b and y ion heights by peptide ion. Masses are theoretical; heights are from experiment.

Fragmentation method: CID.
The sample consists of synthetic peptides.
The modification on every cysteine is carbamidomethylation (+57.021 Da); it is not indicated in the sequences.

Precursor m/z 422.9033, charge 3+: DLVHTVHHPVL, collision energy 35
[
m/z: 132.1019 int: 14 assignment: y1
m/z: 229.1183 int: 38 assignment: b2
m/z: 231.1703 int: 3 assignment: y2
m/z: 233.1264 int: 1 assignment: b4^2
m/z: 233.1446 int: 1 assignment: y4^2
m/z: 301.6741 int: 1 assignment: y5^2
m/z: 328.1867 int: 11 assignment: b3
m/z: 328.2231 int: 11 assignment: y3
m/z: 333.1845 int: 1 assignment: b6^2
m/z: 351.2083 int: 1 assignment: y6^2
m/z: 401.7140 int: 3 assignment: b7^2
m/z: 401.7321 int: 3 assignment: y7^2
m/z: 465.2456 int: 1 assignment: b4
m/z: 465.2820 int: 1 assignment: y4
m/z: 470.2434 int: 25 assignment: b8^2
m/z: 470.2616 int: 25 assignment: y8^2
m/z: 518.7698 int: 13 assignment: b9^2
m/z: 519.7958 int: 63 assignment: y9^2
m/z: 566.2933 int: 1 assignment: b5
m/z: 568.3040 int: 100 assignment: b10^2
m/z: 576.3378 int: 3 assignment: y10^2
m/z: 602.3409 int: 6 assignment: y5
m/z: 665.3617 int: 1 assignment: b6
m/z: 701.4093 int: 1 assignment: y6
m/z: 802.4206 int: 5 assignment: b7
m/z: 802.4570 int: 5 assignment: y7
]

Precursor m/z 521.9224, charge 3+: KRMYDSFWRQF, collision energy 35
[
m/z: 166.0863 int: 5 assignment: y1
m/z: 285.2033 int: 1 assignment: b2
m/z: 290.1572 int: 1 assignment: b4^2
m/z: 294.1448 int: 1 assignment: y2
m/z: 318.6663 int: 8 assignment: y4^2
m/z: 347.6707 int: 34 assignment: b5^2
m/z: 391.1867 int: 5 assignment: b6^2
m/z: 392.2005 int: 10 assignment: y5^2
m/z: 416.2438 int: 2 assignment: b3
m/z: 435.7165 int: 3 assignment: y6^2
m/z: 450.2459 int: 44 assignment: y3
m/z: 464.7209 int: 29 assignment: b7^2
m/z: 493.2299 int: 1 assignment: y7^2
m/z: 557.7606 int: 6 assignment: b8^2
m/z: 579.3072 int: 4 assignment: b4
m/z: 636.3253 int: 100 assignment: y4
m/z: 640.2819 int: 1 assignment: y9^2
m/z: 694.3341 int: 14 assignment: b5
m/z: 699.8404 int: 39 assignment: b10^2
m/z: 718.3324 int: 6 assignment: y10^2
m/z: 781.3661 int: 4 assignment: b6
m/z: 783.3937 int: 14 assignment: y5
m/z: 870.4257 int: 19 assignment: y6
m/z: 928.4346 int: 5 assignment: b7
m/z: 985.4526 int: 1 assignment: y7
m/z: 1114.5139 int: 1 assignment: b8
m/z: 1148.5160 int: 1 assignment: y8
m/z: 1270.6150 int: 1 assignment: b9
]

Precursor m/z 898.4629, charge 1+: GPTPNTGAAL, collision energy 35
[
m/z: 256.1292 int: 1 assignment: b3
m/z: 331.1976 int: 1 assignment: y4
m/z: 353.1819 int: 1 assignment: b4
m/z: 432.2453 int: 1 assignment: y5
m/z: 467.2249 int: 2 assignment: b5
m/z: 546.2882 int: 1 assignment: y6
m/z: 568.2725 int: 2 assignment: b6
m/z: 625.2940 int: 8 assignment: b7
m/z: 643.3409 int: 100 assignment: y7
m/z: 696.3311 int: 9 assignment: b8
m/z: 744.3887 int: 8 assignment: y8
m/z: 767.3682 int: 16 assignment: b9
m/z: 841.4414 int: 1 assignment: y9
]

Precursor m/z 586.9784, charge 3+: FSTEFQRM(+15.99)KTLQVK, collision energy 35
[
m/z: 235.1077 int: 5 assignment: b2
m/z: 244.1656 int: 2 assignment: y4^2
m/z: 246.1812 int: 2 assignment: y2
m/z: 294.6894 int: 1 assignment: y5^2
m/z: 336.1554 int: 1 assignment: b3
m/z: 374.2398 int: 1 assignment: y3
m/z: 432.2546 int: 3 assignment: y7^2
m/z: 448.7167 int: 1 assignment: b7^2
m/z: 465.1980 int: 3 assignment: b4
m/z: 510.3051 int: 7 assignment: y8^2
m/z: 522.2344 int: 2 assignment: b8^2
m/z: 588.3715 int: 1 assignment: y5
m/z: 612.2664 int: 1 assignment: b5
m/z: 636.8057 int: 3 assignment: b10^2
m/z: 647.8687 int: 34 assignment: y10^2
m/z: 693.3477 int: 2 assignment: b11^2
m/z: 712.3900 int: 25 assignment: y11^2
m/z: 716.4665 int: 5 assignment: y6
m/z: 740.3250 int: 2 assignment: b6
m/z: 757.3770 int: 7 assignment: b12^2
m/z: 762.9138 int: 100 assignment: y12^2
m/z: 806.4298 int: 62 assignment: y13^2
m/z: 806.9113 int: 62 assignment: b13^2
m/z: 863.5019 int: 1 assignment: y7
m/z: 896.4261 int: 1 assignment: b7
m/z: 1043.4615 int: 1 assignment: b8
m/z: 1171.5564 int: 1 assignment: b9
m/z: 1272.6041 int: 1 assignment: b10
m/z: 1385.6882 int: 1 assignment: b11
m/z: 1423.7726 int: 1 assignment: y11
]

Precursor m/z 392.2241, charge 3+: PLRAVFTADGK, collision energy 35
[
m/z: 147.1128 int: 1 assignment: y1
m/z: 160.0842 int: 1 assignment: y3^2
m/z: 184.1263 int: 1 assignment: b3^2
m/z: 195.6028 int: 1 assignment: y4^2
m/z: 204.1343 int: 46 assignment: y2
m/z: 211.1441 int: 1 assignment: b2
m/z: 219.6448 int: 1 assignment: b4^2
m/z: 246.1266 int: 3 assignment: y5^2
m/z: 269.1790 int: 10 assignment: b5^2
m/z: 319.1612 int: 9 assignment: y3
m/z: 319.6609 int: 9 assignment: y6^2
m/z: 342.7132 int: 12 assignment: b6^2
m/z: 367.2452 int: 2 assignment: b3
m/z: 369.1951 int: 1 assignment: y7^2
m/z: 404.7136 int: 1 assignment: y8^2
m/z: 428.7556 int: 2 assignment: b8^2
m/z: 438.2823 int: 3 assignment: b4
m/z: 482.7642 int: 7 assignment: y9^2
m/z: 486.2691 int: 100 assignment: b9^2
m/z: 491.2460 int: 19 assignment: y5
m/z: 514.7798 int: 2 assignment: b10^2
m/z: 537.3508 int: 19 assignment: b5
m/z: 539.3062 int: 10 assignment: y10^2
m/z: 638.3144 int: 9 assignment: y6
m/z: 684.4191 int: 10 assignment: b6
m/z: 737.3828 int: 1 assignment: y7
m/z: 785.4669 int: 1 assignment: b7
m/z: 808.4199 int: 1 assignment: y8
m/z: 856.5040 int: 1 assignment: b8
]